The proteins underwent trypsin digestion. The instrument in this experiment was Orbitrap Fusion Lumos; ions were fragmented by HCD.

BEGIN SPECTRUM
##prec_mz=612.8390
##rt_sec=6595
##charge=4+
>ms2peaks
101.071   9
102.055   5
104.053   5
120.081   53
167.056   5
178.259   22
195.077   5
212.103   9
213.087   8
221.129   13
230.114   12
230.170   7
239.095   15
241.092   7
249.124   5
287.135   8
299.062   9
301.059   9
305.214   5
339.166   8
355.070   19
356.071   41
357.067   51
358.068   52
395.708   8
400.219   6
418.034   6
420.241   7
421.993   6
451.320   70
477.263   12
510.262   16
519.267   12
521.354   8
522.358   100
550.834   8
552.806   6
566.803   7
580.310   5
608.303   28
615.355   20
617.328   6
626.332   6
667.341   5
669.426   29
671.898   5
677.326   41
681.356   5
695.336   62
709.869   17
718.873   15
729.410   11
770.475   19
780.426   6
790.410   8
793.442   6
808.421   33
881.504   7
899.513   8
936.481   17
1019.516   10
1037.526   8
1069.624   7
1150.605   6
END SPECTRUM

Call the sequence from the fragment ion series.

The precursor is at m/z 612.8390, its charge is 4+, and its neutral mass is 2447.327 Da.

y ions, from the C-terminus, starting at water plus a proton (19.018):
y1 451.320: +432.302 = K(+304.21)
y2 522.358: +71.038 = A
y3 669.426: +147.068 = F
y4 770.475: +101.049 = T
y5 899.513: +129.038 = E
y7 1069.624: +170.111 = maybe A + V, or G + L/I; order not shown
How far from the last y ion to MH+? 1378.71 = an unread stretch

b-ion series, N-terminus onward, starting at 1.007 (a proton):
b1 420.241: +419.234 = D with the terminal +304.21
b2 477.263: +57.022 = G
b3 608.303: +131.040 = M
b4 695.336: +87.033 = S
b5 808.421: +113.085 = L/I
b6 936.481: +128.060 = Q
b7 1037.526: +101.045 = T
b8 1150.605: +113.079 = L/I

The complement of y 1069.624 lies 229.11 from b 1150.605: maybe Q + T; order not shown

Partial sequence: [TMTpro]-DGMSLQTL{229.11}{170.111}ETFAK[TMTpro]. Read L as L or I.

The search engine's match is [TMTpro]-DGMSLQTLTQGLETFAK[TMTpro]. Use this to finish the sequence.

- TQ: calculated 229.106, observed 229.11
- GL: calculated 170.106, observed 170.111
Total: 2447.323 Da calculated, 2447.327 Da from the precursor.

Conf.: firm, 99%
What each peak is: 101.071 imm(Q), 102.055 imm(E), 104.053 imm(M), 120.081 imm(F), 212.103 int QT-18, 221.129 int TF-28, 230.114 int QT, 249.124 int TF, 287.135 int TQG, 305.214 whole tag, 400.219 int LTQG, 420.241 b1, 451.320 y1, 477.263 b2, 522.358 y2, 580.310 a3, 608.303 b3, 667.341 a4, 669.426 y3, 677.326 b4-18, 695.336 b4, 770.475 y4, 780.426 a5, 790.410 b5-18, 808.421 b5, 881.504 y5-18, 899.513 y5, 936.481 b6, 1019.516 b7-18, 1037.526 b7, 1069.624 y7, 1150.605 b8